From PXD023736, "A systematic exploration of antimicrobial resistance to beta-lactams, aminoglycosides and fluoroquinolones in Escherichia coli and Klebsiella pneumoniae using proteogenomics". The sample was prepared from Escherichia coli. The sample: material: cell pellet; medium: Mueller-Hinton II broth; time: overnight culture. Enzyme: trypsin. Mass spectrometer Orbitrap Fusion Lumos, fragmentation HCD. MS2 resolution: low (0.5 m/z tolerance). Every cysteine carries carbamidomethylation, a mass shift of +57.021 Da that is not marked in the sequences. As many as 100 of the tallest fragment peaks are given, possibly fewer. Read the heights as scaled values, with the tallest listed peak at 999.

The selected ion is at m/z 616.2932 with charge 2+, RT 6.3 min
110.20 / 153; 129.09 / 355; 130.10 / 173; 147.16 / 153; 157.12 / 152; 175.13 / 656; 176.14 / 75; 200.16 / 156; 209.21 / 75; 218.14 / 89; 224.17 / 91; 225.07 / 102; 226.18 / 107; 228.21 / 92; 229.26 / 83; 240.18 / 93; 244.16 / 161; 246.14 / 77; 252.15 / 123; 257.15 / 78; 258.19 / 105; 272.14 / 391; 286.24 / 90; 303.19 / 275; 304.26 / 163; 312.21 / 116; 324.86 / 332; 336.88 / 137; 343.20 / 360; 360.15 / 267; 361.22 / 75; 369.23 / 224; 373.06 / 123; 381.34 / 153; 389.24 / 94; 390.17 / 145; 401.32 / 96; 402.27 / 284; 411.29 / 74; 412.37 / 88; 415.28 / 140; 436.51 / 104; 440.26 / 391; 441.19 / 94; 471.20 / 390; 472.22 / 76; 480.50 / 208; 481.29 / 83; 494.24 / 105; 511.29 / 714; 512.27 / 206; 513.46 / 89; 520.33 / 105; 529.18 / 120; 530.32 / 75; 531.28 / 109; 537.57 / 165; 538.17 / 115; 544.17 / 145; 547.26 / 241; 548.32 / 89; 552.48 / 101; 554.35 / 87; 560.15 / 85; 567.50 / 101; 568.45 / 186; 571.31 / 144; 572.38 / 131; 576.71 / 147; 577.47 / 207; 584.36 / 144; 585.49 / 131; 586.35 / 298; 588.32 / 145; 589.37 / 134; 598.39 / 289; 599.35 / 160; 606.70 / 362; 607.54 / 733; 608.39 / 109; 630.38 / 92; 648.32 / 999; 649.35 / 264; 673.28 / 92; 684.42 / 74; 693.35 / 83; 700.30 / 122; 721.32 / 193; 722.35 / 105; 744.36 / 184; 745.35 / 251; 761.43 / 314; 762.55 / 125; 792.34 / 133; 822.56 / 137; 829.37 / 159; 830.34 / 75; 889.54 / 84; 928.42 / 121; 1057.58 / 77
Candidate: [Gln->pyro-Glu]-QCAQLHAAGHR
Posterior probability: 99%
PTMs: cyclisation to pyroglutamate on the N-terminus
Formula: C50H78N20O15S
Theoretical neutral mass: 1230.5676 Da
Bond coverage: 9 of 10
Taxon: Escherichia coli
Observed mass: 1230.572 Da
Fragment matches: 648.32 -> y6, 607.54 -> precursor-H2O(2+), 511.29 -> y5, 175.13 -> y1, 272.14 -> b2, 440.26 -> y4, 471.20 -> b4, 343.20 -> b3, 324.86 -> y6(2+), 761.43 -> y7, 649.35 -> y6+i, 369.23 -> y3, 512.27 -> y5+i, 721.32 -> b6, 244.16 -> a2, 381.34 -> y7(2+), 110.20 -> Imm-H, 157.12 -> y1-H2O, 584.36 -> b5, 792.34 -> b7, 762.55 -> y7+i, 312.21 -> y2, 494.24 -> y5-NH3, 722.35 -> b6+i, 441.19 -> y4+i, 889.54 -> y8, 1057.58 -> b10, 472.22 -> b4+i